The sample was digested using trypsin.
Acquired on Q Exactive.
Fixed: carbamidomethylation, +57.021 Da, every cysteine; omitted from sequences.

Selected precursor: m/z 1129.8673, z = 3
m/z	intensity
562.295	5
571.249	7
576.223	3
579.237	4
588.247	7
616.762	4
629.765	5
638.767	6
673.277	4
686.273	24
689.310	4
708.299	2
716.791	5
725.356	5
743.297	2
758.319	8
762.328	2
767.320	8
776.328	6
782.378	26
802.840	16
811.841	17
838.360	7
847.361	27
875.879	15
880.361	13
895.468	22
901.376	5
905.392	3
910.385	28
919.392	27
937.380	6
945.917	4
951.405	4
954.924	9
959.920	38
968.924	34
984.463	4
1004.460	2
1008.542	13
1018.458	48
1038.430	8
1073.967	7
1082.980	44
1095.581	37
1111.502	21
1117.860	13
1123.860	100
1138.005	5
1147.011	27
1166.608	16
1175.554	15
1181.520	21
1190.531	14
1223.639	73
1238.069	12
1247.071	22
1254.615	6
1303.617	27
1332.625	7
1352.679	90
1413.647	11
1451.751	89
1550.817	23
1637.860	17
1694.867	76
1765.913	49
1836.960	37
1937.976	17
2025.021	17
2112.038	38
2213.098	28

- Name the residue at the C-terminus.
  R, that is, arginine.

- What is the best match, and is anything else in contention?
  SPRDDDGHGTHTSSTAAGSVVEGASLLGYASGTAR
Match confidence: almost certain

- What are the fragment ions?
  [(1123.860, "precursor-H2O+++"), (1352.679, "y14"), (1451.751, "y15"), (1694.867, "y18"), (1223.639, "y13"), (1765.913, "y19"), (1018.458, "b21++"), (1082.980, "b22++"), (959.920, "b20-H2O++"), (2112.038, "y23"), (1836.960, "y20"), (1095.581, "y11"), (968.924, "b20++"), (910.385, "b19-H2O++"), (2213.098, "y24"), (1303.617, "b27++"), (919.392, "b19++"), (847.361, "b17++"), (1147.011, "b24++"), (782.378, "y8"), (686.273, "b6"), (1550.817, "y16"), (1247.071, "b26++"), (895.468, "y9"), (1181.520, "b25-H2O++"), (1111.502, "b23++"), (2025.021, "y22"), (1637.860, "y17"), (811.841, "b16++"), (1937.976, "y21"), (1166.608, "y12"), (802.840, "b16-H2O++"), (875.879, "b18++"), (1190.531, "b25++"), (880.361, "b8"), (1008.542, "y10"), (1238.069, "b26-H2O++"), (1413.647, "b29++"), (767.320, "b15-H2O++"), (1038.430, "b10"), (1073.967, "b22-H2O++"), (571.249, "b5"), (838.360, "b17-H2O++"), (588.247, "b11++"), (638.767, "b12++"), (937.380, "b9"), (776.328, "b15++"), (1254.615, "y27++"), (716.791, "b14-H2O++"), (1138.005, "b24-H2O++"), (562.295, "y6"), (725.356, "y7"), (629.765, "b12-H2O++"), (673.277, "b13-H2O++"), (579.237, "b11-H2O++"), (743.297, "b7")]

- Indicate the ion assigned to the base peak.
  The ion precursor-H2O+++ gives the peak at m/z 1123.860; it corresponds to the whole peptide after loss of water.